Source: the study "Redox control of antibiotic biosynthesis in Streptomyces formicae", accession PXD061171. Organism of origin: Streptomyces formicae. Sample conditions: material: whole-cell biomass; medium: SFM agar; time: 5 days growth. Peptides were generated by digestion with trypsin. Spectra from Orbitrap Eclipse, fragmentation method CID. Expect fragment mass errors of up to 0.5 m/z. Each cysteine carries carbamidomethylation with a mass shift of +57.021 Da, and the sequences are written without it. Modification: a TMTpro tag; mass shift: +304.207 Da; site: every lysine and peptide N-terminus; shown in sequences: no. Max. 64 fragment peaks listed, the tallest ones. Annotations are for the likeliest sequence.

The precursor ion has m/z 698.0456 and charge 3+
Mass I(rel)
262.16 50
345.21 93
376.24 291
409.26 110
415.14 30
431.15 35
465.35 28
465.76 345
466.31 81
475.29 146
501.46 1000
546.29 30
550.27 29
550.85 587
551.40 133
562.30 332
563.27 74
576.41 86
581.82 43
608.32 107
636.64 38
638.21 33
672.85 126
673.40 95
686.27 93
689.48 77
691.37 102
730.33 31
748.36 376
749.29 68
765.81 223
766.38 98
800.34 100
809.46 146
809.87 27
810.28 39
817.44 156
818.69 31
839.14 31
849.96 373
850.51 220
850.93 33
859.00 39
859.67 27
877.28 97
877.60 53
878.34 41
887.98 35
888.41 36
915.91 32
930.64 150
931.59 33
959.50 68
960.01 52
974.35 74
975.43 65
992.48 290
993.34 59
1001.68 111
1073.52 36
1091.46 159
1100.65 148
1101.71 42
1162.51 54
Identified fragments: {"262.16": "y2", "345.21": "b4^2+", "376.24": "y3 or b1", "409.26": "b5^2+", "465.76": "b6^2+", "475.29": "y4", "501.46": "b7^2+", "546.29": "y10^2+", "550.85": "b8^2+", "562.30": "y5", "563.27": "y5 iso1", "576.41": "b3", "581.82": "y11^2+", "608.32": "b9^2+", "672.85": "b10^2+", "689.48": "b4", "691.37": "y6", "730.33": "y7-H2O", "748.36": "y7", "749.29": "y7 iso1", "765.81": "b12^2+", "809.46": "b13^2+", "817.44": "b5", "849.96": "b14-H2O^2+ or y16-H2O^2+", "877.28": "y8", "915.91": "b15^2+", "930.64": "b6", "931.59": "b6 iso1", "959.50": "b16^2+", "992.48": "y9", "993.34": "y9 iso1", "1001.68": "b7", "1073.52": "y10-H2O", "1091.46": "y10", "1100.65": "b8", "1101.71": "b8 iso1", "1162.51": "y11"}
Rank 1: ASLIQIAVDEGESVNSR, secure
Calculated monoisotopic mass: 2091.1133 Da
Error: +0.8 ppm
Matched intensity: 80%
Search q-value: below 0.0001